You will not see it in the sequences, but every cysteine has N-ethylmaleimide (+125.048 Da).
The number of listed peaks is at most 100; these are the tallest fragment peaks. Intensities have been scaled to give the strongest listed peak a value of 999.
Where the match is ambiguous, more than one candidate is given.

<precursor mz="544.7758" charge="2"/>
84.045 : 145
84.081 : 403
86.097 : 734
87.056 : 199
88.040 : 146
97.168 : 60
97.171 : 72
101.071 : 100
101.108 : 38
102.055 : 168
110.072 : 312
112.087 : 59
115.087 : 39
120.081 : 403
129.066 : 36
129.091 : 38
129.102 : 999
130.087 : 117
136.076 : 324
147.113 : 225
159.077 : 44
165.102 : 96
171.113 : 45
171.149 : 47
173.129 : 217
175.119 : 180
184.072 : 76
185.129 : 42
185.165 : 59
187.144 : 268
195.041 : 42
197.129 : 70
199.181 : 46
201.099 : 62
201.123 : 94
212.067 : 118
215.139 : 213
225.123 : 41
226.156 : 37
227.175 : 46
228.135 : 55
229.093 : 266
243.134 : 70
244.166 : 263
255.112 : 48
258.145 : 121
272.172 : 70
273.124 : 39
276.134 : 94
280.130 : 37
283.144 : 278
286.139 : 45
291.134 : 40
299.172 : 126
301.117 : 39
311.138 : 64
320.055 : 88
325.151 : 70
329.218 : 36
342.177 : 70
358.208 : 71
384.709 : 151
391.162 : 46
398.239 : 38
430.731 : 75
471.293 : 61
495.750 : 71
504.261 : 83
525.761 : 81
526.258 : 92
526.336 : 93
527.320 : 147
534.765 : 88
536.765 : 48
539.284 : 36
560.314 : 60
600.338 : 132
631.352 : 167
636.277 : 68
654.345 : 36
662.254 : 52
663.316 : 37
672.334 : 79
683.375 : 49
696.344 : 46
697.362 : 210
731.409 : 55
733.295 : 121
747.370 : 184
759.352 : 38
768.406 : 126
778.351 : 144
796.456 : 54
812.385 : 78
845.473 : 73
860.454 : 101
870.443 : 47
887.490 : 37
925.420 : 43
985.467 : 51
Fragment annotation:
  147.113 y1
  244.166 y2
  358.208 y3
  471.293 y4
  600.338 y5
  747.370 y6
  860.454 y7
  430.731 y7 2+
  229.093 b2
  342.177 b3
  129.102 y1-H2O
  130.087 y1-NH3
  226.156 y2-H2O
  683.375 y6-CH4SO
  796.456 y7-CH4SO
  212.067 b2-NH3
  325.151 b3-NH3
  87.056 a1
  201.099 a2
  84.045 imm(E-H2O)
  84.081 imm(K-NH3)
  86.097 imm(L/I)
  101.108 imm(K)
  102.055 imm(E)
Peptide: NNLM(ox)ELNPK (prob. 99%)
Modifications: oxidation on M4 | Molecular formula: C45H77N13O16S | Precursor error: +3.5 ppm | Bonds covered: 7 of 8 | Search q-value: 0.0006 | Measured neutral mass: 1087.537 Da | Stretches of unproven order: none

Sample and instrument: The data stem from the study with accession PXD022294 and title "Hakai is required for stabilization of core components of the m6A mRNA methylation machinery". In terms of species, the sample is from Drosophila melanogaster. Recorded for this sample: strain: S2R+; material: cells; genotype: control knockdown (lacZ dsRNA). Digestion: trypsin. Acquired on Q Exactive Plus with HCD.